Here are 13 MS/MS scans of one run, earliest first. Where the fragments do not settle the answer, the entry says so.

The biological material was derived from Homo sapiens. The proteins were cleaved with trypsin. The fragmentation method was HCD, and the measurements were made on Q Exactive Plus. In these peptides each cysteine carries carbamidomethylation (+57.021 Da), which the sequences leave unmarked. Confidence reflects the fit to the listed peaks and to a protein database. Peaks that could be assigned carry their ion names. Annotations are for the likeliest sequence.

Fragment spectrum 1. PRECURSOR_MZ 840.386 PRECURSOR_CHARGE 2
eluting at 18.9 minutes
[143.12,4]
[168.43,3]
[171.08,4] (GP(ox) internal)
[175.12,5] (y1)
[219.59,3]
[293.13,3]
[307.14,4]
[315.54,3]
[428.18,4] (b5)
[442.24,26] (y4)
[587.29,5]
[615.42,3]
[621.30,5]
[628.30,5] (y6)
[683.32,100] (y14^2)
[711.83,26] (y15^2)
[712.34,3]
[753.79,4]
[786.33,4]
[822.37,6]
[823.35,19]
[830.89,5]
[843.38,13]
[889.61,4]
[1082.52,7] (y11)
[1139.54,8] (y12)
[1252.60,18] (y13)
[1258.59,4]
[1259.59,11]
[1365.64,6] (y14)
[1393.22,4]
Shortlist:
1. GAEGP(ox)P(ox)GPTGQAGEP(ox)GPR	35%
2. other	65%

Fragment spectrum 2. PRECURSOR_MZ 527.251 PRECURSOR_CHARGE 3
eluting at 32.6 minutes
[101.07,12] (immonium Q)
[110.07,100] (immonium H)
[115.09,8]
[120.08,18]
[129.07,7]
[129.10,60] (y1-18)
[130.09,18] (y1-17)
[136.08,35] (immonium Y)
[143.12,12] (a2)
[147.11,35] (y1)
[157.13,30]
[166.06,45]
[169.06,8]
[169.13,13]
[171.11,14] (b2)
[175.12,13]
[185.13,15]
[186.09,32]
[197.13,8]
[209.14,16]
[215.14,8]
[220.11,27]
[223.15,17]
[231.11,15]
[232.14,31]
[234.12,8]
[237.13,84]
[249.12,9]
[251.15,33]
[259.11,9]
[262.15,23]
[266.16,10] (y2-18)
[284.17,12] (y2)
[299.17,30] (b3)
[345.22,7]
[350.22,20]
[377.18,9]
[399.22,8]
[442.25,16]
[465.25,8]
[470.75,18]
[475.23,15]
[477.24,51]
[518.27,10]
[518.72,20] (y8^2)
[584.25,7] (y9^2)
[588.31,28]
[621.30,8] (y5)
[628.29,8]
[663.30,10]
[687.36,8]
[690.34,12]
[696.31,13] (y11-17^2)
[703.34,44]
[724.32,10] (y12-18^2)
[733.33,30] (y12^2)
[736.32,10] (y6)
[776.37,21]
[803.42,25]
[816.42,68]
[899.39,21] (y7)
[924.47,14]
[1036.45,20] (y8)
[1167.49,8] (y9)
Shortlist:
1. IGQLMHYDYSSHK with an M+1 precursor	99%
Matched intensity: 36%

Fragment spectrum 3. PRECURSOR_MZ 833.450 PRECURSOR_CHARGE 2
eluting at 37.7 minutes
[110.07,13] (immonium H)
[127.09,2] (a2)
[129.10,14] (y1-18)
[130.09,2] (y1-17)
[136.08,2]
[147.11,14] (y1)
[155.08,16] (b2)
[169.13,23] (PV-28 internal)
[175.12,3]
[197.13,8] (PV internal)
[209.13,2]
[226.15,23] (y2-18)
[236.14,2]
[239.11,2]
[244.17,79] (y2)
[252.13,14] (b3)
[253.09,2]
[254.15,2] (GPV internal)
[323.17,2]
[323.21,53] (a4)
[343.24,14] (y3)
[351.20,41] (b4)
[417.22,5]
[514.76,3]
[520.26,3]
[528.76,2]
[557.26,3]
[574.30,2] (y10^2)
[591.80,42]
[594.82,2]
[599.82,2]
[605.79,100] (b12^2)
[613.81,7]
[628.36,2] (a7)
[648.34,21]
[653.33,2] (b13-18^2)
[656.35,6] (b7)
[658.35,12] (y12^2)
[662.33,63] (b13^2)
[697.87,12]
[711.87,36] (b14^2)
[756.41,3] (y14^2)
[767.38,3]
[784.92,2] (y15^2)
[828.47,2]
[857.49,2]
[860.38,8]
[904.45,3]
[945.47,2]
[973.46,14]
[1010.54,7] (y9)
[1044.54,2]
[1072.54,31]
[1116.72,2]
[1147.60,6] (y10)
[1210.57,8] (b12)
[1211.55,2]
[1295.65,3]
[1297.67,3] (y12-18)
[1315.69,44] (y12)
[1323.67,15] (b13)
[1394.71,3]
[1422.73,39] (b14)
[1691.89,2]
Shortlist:
1. PGPVPAHSLCGHLVPK	99%
Matched intensity: 78%

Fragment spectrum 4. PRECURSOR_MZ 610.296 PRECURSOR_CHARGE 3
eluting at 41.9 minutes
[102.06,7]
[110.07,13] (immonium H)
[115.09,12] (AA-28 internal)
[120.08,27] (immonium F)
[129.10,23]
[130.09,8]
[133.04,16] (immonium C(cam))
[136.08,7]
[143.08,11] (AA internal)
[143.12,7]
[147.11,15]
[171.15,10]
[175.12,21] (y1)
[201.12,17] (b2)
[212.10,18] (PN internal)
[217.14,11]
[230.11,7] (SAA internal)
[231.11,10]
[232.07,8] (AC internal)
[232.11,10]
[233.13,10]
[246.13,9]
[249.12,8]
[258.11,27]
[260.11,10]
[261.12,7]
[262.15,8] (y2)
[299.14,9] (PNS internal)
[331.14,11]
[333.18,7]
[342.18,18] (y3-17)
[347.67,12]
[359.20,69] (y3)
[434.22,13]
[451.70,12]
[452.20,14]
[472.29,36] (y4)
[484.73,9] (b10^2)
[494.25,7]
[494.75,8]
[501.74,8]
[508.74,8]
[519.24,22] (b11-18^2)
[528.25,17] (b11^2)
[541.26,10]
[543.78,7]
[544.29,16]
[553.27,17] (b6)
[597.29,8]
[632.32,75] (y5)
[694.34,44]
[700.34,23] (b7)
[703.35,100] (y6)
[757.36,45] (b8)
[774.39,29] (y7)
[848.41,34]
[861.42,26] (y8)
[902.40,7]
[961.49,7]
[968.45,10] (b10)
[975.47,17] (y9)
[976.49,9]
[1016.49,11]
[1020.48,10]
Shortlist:
1. ISSHGAFGPNSAACLPSR	99%
Matched intensity: 61%
Cleavage: one end was not made by the enzyme

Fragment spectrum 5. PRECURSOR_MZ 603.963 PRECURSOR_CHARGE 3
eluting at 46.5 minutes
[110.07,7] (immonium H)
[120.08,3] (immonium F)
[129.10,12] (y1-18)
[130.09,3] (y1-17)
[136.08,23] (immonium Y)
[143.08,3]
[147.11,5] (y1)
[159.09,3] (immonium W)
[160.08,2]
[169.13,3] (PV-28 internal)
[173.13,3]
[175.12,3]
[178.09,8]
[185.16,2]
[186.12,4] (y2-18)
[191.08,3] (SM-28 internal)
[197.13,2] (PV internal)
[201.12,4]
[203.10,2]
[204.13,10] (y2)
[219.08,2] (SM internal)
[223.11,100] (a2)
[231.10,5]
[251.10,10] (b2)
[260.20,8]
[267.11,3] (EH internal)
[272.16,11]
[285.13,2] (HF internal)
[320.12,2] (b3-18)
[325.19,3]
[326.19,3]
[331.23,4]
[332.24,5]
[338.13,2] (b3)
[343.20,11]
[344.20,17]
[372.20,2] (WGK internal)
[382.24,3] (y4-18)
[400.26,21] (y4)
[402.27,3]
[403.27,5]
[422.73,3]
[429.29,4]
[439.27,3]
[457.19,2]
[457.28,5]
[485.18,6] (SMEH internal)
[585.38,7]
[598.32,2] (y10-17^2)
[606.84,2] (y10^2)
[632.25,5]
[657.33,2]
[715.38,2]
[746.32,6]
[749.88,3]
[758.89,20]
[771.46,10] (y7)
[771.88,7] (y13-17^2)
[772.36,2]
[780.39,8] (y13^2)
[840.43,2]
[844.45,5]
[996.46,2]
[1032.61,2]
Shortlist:
1. SYSMEHFR(cit)WGKPVGK	85%
2. other	15%
Matched intensity: 60%

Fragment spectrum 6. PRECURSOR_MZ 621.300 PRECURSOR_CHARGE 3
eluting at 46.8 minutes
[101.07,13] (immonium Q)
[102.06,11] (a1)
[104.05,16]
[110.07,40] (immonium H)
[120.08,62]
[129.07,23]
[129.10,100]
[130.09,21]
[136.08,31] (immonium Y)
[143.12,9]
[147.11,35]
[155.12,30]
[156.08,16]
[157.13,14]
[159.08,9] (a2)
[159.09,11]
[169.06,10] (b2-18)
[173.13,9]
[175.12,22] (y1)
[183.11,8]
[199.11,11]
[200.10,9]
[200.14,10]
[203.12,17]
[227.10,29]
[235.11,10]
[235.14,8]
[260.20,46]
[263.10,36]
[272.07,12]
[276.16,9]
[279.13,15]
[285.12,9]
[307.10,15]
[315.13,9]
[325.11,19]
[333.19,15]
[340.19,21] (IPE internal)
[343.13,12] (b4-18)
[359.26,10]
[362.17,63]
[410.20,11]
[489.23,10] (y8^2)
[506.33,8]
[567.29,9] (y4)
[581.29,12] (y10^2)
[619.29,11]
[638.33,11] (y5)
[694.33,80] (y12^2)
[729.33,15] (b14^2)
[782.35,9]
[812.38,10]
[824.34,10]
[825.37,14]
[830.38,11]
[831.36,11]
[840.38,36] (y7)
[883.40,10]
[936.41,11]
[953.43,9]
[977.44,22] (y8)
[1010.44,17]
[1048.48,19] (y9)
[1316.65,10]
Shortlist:
1. EGSSIPELAHSDAYQTR with an M+1 precursor	99%
Matched intensity: 31%

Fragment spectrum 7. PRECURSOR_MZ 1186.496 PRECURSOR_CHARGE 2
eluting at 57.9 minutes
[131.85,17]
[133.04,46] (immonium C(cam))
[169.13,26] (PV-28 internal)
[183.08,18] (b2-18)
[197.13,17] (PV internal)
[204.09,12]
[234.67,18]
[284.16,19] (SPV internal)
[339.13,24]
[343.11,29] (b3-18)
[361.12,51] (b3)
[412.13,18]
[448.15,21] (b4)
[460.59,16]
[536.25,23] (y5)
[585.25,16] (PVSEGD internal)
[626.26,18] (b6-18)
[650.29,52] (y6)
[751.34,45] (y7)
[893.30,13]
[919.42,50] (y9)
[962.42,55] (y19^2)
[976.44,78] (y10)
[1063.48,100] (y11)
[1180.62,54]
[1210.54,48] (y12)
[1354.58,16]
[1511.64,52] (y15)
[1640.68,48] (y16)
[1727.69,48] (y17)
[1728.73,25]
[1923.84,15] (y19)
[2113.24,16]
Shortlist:
1. EACSPVSEGDEFSGPATNTCGAK with an M+1 precursor	99%
Matched intensity: 79%

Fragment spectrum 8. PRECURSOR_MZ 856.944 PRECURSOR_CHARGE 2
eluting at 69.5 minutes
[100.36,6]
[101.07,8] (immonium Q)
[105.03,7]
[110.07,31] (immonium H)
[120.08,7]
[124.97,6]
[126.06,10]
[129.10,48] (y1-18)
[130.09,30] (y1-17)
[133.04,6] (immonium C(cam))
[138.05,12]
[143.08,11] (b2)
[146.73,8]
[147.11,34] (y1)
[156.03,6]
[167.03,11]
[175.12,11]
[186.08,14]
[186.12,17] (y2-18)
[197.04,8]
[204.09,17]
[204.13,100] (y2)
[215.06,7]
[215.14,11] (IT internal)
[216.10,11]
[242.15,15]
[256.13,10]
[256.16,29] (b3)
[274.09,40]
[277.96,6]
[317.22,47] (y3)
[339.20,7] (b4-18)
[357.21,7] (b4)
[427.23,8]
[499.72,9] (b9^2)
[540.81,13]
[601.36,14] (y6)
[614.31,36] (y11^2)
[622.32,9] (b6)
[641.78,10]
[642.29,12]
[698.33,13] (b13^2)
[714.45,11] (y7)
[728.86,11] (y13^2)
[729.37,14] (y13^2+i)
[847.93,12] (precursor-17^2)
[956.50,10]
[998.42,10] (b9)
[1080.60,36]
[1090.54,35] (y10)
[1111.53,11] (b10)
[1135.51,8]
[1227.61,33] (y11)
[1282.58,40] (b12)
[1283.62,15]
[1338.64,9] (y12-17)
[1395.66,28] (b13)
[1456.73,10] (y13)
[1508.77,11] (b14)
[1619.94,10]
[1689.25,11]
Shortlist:
1. AAITQHCTDLGNLLGK with an M+1 precursor	99%
Matched intensity: 67%

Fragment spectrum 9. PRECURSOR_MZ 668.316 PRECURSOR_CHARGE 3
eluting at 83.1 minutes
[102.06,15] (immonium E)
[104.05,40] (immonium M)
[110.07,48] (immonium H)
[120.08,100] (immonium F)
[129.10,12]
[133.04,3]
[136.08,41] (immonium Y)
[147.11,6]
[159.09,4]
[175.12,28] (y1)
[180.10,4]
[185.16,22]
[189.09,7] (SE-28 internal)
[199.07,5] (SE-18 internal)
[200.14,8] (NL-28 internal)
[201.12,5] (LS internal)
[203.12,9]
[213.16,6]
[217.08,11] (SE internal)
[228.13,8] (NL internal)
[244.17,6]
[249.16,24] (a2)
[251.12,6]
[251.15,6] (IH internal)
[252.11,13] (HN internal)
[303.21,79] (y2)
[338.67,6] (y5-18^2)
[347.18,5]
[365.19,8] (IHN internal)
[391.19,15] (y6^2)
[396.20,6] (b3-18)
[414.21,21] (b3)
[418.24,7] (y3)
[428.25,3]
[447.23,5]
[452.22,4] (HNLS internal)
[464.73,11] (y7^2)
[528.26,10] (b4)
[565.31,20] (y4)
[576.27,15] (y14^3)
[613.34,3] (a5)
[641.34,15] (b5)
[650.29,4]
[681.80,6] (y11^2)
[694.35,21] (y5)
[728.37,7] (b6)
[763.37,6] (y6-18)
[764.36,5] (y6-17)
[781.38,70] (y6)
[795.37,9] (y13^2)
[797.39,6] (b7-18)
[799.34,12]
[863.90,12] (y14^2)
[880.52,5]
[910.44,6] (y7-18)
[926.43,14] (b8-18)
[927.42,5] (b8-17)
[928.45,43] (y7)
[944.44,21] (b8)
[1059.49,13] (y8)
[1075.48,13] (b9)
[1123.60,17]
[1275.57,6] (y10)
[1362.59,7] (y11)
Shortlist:
1. YIHNLSSEMFSEFDKR	99%
Matched intensity: 87%
Cleavage: one end was not made by the enzyme

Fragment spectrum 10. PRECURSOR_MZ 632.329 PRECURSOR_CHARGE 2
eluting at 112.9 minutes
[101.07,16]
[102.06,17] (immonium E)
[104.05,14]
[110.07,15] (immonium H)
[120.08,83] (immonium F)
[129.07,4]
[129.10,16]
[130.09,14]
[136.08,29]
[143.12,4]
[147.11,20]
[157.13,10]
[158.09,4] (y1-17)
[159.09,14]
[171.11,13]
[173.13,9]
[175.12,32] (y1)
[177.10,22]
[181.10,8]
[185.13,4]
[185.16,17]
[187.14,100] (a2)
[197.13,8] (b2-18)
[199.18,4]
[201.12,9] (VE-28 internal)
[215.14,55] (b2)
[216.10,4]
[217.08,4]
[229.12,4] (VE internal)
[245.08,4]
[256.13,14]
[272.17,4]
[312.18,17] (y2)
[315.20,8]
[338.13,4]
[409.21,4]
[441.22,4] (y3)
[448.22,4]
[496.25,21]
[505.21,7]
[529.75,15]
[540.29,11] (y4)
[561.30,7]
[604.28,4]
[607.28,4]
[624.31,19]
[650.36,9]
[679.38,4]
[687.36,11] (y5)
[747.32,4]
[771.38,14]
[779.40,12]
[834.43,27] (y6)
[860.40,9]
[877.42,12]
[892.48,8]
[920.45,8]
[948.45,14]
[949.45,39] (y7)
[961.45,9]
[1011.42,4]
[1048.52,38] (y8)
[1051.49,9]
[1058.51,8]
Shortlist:
1. TLVDFFVEHR with an M+1 precursor	99%
Matched intensity: 51%

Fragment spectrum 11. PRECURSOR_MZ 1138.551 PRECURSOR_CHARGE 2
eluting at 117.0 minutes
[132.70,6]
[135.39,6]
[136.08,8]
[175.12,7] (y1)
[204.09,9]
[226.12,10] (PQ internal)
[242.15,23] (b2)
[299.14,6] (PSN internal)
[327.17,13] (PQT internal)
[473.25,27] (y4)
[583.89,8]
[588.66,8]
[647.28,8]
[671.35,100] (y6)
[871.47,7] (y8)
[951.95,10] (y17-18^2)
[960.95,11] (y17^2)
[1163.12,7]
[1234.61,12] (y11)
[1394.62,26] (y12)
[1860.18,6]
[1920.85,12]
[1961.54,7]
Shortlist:
1. LQNPQTSLCFSESIPTPSNR	90%
Matched intensity: 75%
Cleavage: one end was not made by the enzyme

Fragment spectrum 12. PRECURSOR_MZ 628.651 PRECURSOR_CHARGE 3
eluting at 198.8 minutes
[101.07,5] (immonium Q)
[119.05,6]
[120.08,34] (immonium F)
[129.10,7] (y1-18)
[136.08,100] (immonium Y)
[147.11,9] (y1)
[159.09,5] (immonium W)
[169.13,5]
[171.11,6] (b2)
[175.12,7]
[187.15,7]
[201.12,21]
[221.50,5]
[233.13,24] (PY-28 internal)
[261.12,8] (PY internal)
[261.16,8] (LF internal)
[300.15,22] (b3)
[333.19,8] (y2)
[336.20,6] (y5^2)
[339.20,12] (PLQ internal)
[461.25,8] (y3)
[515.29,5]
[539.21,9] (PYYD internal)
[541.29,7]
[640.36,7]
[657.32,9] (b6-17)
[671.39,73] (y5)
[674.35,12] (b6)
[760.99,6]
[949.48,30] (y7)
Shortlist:
1. LGELFNPYYDPLQWK with an M+1 precursor	99%
Matched intensity: 84%

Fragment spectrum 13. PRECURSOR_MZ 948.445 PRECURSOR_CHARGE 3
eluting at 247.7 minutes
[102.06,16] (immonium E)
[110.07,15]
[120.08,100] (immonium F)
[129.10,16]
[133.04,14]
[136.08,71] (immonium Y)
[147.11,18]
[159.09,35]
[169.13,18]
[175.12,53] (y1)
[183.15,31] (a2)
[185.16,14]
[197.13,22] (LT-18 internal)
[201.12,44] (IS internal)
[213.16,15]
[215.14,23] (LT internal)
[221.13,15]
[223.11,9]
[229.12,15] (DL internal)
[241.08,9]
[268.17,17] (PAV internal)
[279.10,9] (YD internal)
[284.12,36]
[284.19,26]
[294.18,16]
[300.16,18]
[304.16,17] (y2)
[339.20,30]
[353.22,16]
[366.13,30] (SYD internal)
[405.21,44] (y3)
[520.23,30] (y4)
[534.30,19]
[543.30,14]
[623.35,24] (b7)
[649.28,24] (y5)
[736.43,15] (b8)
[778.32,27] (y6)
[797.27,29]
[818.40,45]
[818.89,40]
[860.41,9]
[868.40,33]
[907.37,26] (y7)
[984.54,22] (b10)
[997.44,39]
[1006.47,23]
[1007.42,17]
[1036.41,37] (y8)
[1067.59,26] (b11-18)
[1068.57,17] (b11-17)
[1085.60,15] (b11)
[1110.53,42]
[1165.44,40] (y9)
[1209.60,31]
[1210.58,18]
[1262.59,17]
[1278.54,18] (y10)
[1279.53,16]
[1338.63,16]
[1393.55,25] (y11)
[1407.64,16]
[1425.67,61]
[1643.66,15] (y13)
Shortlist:
1. LPAVGGQLTFTISYDLEEEEEDTER with an M+2 precursor	99%
Matched intensity: 51%